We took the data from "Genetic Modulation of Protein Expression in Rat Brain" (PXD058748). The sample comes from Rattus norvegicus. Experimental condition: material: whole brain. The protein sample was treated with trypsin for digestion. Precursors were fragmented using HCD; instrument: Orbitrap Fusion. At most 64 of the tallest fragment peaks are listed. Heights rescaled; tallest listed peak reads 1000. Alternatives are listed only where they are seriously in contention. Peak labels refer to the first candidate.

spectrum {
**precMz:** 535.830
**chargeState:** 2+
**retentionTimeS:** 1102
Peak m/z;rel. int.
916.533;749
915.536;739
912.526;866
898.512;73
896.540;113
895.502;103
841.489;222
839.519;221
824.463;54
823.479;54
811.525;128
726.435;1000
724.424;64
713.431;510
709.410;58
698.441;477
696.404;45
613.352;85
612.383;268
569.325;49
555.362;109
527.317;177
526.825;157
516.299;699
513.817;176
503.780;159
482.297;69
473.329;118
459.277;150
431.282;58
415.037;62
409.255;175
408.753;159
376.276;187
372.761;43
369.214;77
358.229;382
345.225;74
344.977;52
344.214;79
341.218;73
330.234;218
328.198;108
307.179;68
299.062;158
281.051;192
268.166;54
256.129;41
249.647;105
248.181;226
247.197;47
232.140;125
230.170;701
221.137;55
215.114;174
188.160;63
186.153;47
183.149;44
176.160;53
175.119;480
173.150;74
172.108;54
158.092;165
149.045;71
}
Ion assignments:
175.119	y(1) +R
232.140	y(2) +G
345.225	y(3) +I
555.362	y(5) +PL
612.383	y(6) +G
713.431	y(7) +T
358.229	b(1) +[TMT6plex]-Q
459.277	b(2) +T
516.299	b(3) +G
613.352	b(4) +P
726.435	b(5) +L
839.519	b(6) +I
896.540	b(7) +G
158.092	y(1)-NH3
215.114	y(2)-NH3
328.198	y(3)-NH3
696.404	y(7)-NH3
709.410	b(5)-NH3
330.234	a(1)
431.282	a(2)
698.441	a(5)
811.525	a(6)
526.825	parent-H2O++
527.317	parent-NH3++
256.129	int TGP
268.166	int GPL
369.214	int TGPL
230.170	whole tag
Peptide candidates:
1. [TMT6plex]-QTGPLIGR (99%)
Theoretical neutral mass: 1069.6447 Da
Share of listed intensity explained: 55%
Cleavages seen: 7 of 7
Measured neutral mass: 1069.645 Da